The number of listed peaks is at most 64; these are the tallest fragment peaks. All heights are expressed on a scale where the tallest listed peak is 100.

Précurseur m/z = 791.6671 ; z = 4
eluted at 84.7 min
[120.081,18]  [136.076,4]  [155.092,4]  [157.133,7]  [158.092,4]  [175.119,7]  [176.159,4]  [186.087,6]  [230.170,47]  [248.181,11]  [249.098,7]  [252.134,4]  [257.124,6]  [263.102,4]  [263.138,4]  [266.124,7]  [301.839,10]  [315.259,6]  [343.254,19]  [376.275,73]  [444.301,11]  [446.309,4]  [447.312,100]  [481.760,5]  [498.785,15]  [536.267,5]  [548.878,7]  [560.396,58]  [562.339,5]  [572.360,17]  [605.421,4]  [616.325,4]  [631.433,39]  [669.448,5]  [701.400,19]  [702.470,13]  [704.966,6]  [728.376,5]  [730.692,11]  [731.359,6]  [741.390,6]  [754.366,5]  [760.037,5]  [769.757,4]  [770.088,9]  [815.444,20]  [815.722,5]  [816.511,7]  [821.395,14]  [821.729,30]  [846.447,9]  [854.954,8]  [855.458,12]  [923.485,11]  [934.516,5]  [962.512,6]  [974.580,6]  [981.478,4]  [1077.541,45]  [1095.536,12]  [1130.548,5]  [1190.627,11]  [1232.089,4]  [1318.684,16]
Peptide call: (tmt)-LTQENFDLQHQVQELDSANAALAK(tmt) with a sodium ion in place of a proton (+21.982 Da); the site is not settled, 90%
Measured neutral mass: 3162.639 Da
Assigned peaks: 447.31 [y2]; 376.28 [y1]; 560.40 [y3]; 230.17 [intact tag]; 1077.54 [b7]; 631.43 [y4]; 815.44 [b5]; 343.25 [b1]; 701.40 [b4]; 120.08 [imm. F]; 572.36 [b3]; 1318.68 [b9]; 702.47 [y5]; 1095.54 [b16++]; 855.46 [y14++ 13C]; 1190.63 [b8]; 444.30 [b2]; 923.49 [y15++]; 846.45 [y14-NH3++]; 854.95 [y14++]; 266.12 [internal-QH]; 816.51 [y6]; 315.26 [a1]; 974.58 [y8]; 962.51 [b6]; 257.12 [internal-ANA]; 186.09 [internal-AN]; 741.39 [y12++]; 934.52 [a6]; 728.38 [b10++]; 263.10 [internal-FD]; 158.09 [internal-AN-CO]

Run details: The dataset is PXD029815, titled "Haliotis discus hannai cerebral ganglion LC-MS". Source organism: Haliotis discus hannai. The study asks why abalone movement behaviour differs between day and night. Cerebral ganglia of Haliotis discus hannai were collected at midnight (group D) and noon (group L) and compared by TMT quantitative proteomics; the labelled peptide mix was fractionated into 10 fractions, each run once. Conditions of this sample: run type: fraction series; material: cerebral ganglion; time of day: 00:00 (group D) and 12:00 (group L) mixed in TMT set. The digestion used trypsin. Run on LTQ FT, fragmented with HCD.